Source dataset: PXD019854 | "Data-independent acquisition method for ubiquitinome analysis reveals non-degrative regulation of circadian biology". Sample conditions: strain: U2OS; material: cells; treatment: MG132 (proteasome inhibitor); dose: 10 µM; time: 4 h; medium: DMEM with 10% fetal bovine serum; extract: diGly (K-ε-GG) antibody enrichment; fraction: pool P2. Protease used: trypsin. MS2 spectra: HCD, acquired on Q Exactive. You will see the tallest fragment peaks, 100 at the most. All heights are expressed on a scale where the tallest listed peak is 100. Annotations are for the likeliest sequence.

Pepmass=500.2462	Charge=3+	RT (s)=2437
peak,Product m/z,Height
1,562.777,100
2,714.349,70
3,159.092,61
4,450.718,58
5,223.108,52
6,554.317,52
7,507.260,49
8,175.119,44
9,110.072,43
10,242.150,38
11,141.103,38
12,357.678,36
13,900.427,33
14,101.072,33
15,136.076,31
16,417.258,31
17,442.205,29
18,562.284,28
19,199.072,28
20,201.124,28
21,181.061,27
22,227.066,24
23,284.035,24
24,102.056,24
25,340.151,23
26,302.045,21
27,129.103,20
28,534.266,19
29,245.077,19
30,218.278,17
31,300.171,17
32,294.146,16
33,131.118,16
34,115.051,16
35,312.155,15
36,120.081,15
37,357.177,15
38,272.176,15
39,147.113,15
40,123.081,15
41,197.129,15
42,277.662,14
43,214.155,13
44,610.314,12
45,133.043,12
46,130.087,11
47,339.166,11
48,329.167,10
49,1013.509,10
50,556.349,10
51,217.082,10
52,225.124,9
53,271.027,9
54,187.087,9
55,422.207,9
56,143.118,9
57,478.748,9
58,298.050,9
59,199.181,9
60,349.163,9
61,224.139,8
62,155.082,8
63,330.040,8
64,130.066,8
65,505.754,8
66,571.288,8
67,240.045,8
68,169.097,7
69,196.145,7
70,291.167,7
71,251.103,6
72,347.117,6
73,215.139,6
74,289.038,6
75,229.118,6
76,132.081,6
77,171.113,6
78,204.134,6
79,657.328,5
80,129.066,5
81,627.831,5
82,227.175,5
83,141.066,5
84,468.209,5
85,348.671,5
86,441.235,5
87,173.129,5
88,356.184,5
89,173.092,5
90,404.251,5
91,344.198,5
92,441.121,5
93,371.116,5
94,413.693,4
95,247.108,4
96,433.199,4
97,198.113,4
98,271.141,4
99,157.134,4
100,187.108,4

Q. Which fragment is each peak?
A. y1 175.119 | y2 417.258 | y3 554.317 | y3(2+) 277.662 | y4 714.349 | y4(2+) 357.678 | y5 900.427 | y5(2+) 450.718 | y6 1013.509 | y6(2+) 507.260 | y7(2+) 571.288 | y8(2+) 627.831 | b2 245.077 | y4-NH3(2+) 349.163 | y5-NH3(2+) 442.205 | y7-NH3(2+) 562.777 | b2-H2O 227.066 | b3-H2O 340.151 | b4-H2O 468.209 | a1 102.056 | a2 217.082 | internal DL-CO 201.124 | internal LQ-CO 214.155 | internal DL 229.118 | internal LQ 242.150 | internal LW-CO 272.176 | internal LW 300.171 | internal WC[Carbamidomethyl] 347.117 | internal DLQ 357.177 | imm(Q) 101.072 | imm(H) 110.072 | imm(C(cam)) 133.043 | imm(W) 159.092

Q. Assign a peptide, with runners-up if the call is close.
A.
1) EDLQLWC[Carbamidomethyl]HK[GG]R [99%]

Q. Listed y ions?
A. y1, y2, y3, y4, y5, y6, y7 and y8.